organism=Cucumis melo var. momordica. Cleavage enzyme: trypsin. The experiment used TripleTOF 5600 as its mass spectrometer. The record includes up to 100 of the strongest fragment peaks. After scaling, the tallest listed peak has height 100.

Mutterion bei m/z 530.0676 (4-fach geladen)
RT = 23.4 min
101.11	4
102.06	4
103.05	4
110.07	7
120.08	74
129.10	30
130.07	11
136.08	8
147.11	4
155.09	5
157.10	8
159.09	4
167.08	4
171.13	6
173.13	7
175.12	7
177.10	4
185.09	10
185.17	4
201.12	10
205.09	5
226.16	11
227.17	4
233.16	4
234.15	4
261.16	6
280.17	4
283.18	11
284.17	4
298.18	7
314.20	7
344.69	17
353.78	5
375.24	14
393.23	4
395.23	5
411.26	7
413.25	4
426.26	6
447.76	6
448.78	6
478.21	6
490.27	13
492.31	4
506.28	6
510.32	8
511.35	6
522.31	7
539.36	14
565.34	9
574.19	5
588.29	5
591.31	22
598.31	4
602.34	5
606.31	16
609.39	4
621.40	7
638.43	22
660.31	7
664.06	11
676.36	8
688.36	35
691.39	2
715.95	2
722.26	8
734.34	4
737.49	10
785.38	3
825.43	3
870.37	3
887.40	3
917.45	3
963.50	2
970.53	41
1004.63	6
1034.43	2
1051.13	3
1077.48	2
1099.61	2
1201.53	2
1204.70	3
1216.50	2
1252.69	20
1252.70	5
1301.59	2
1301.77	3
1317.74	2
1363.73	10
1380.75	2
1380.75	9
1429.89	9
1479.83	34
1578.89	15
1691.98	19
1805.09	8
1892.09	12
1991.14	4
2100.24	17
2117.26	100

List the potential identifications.
KPSILVVQGPKPGKPTDLSR
Confidence: confident
Competing matches: none

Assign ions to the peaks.
m/z 2117.26: precursor
m/z 970.53: y9
m/z 688.36: y6
m/z 1479.83: y14
m/z 638.43: b6
m/z 591.31: y5
m/z 1691.98: y16
m/z 344.69: y6++
m/z 1578.89: y15
m/z 375.24: y3
m/z 539.36: b5
m/z 490.27: y4
m/z 1892.09: y18
m/z 226.16: b2
m/z 283.18: int GPK
m/z 737.49: b7
m/z 1363.73: y13-NH3
m/z 1380.75: y13
m/z 1429.89: b14
m/z 1805.09: y17
m/z 157.10: b3++
m/z 510.32: b10++
m/z 175.12: y1
m/z 411.26: int PSIL
m/z 621.40: b6-NH3
m/z 298.18: int PSI
m/z 426.26: b4
m/z 1252.70: y12
m/z 101.11: a1
m/z 280.17: int PSI-H2O
m/z 609.39: int PSILVV
m/z 1301.77: b13